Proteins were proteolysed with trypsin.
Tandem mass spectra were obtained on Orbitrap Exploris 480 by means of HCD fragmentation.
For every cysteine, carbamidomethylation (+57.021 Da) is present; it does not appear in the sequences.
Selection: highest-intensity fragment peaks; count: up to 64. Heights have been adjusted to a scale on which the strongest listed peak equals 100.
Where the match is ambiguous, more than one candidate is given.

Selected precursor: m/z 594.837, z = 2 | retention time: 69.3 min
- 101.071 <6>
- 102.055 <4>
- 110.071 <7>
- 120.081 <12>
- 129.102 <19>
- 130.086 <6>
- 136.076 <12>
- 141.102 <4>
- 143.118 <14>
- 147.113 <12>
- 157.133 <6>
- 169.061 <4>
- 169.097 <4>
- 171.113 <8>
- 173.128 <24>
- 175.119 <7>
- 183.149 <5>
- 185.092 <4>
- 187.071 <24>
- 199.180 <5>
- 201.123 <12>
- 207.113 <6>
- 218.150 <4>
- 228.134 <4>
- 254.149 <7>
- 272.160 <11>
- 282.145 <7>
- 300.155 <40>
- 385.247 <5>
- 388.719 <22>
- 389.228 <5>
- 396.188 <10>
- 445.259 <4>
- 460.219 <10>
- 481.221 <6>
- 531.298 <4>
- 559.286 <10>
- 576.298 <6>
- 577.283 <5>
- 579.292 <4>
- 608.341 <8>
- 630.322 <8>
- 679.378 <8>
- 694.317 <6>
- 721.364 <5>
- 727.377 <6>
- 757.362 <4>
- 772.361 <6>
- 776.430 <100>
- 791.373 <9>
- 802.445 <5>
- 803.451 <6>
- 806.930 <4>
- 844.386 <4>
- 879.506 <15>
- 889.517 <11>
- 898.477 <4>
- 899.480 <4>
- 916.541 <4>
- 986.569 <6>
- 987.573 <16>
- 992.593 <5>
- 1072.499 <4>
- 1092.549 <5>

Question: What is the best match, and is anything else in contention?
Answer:
1. EGLLPAGYAVAK 0.99

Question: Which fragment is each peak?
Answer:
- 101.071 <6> [?]
- 102.055 <4> [a1+]
- 110.071 <7> [?]
- 120.081 <12> [?]
- 129.102 <19> [y1-H2O+]
- 130.086 <6> [y1-NH3+]
- 136.076 <12> [imm. Y]
- 141.102 <4> [int(PA-CO)]
- 143.118 <14> [int(GL-CO)]
- 147.113 <12> [y1+]
- 157.133 <6> [?]
- 169.061 <4> [b2-H2O+]
- 169.097 <4> [int(PA)]
- 171.113 <8> [int(GL)]
- 173.128 <24> [?]
- 175.119 <7> [?]
- 183.149 <5> [?]
- 185.092 <4> [?]
- 187.071 <24> [b2+]
- 199.180 <5> [?]
- 201.123 <12> [y2-NH3+]
- 207.113 <6> [?]
- 218.150 <4> [y2+]
- 228.134 <4> [?]
- 254.149 <7> [?]
- 272.160 <11> [a3+]
- 282.145 <7> [b3-H2O+]
- 300.155 <40> [b3+]
- 385.247 <5> [?]
- 388.719 <22> [y8++]
- 389.228 <5> [?]
- 396.188 <10> [?]
- 445.259 <4> [y9++]
- 460.219 <10> [int(PAGYA)]
- 481.221 <6> [?]
- 531.298 <4> [?]
- 559.286 <10> [int(PAGYAV)]
- 576.298 <6> [?]
- 577.283 <5> [?]
- 579.292 <4> [?]
- 608.341 <8> [y6+]
- 630.322 <8> [?]
- 679.378 <8> [y7+]
- 694.317 <6> [?]
- 721.364 <5> [?]
- 727.377 <6> [?]
- 757.362 <4> [?]
- 772.361 <6> [?]
- 776.430 <100> [y8+]
- 791.373 <9> [?]
- 802.445 <5> [?]
- 803.451 <6> [?]
- 806.930 <4> [?]
- 844.386 <4> [?]
- 879.506 <15> [?]
- 889.517 <11> [y9+]
- 898.477 <4> [?]
- 899.480 <4> [?]
- 916.541 <4> [?]
- 986.569 <6> [?]
- 987.573 <16> [?]
- 992.593 <5> [?]
- 1072.499 <4> [?]
- 1092.549 <5> [?]

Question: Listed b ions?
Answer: b2 and b3.

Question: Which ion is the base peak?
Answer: The peak at m/z 776.430 is the ion y8+, which here means the last 8 residues (PAGYAVAK), charge 1+.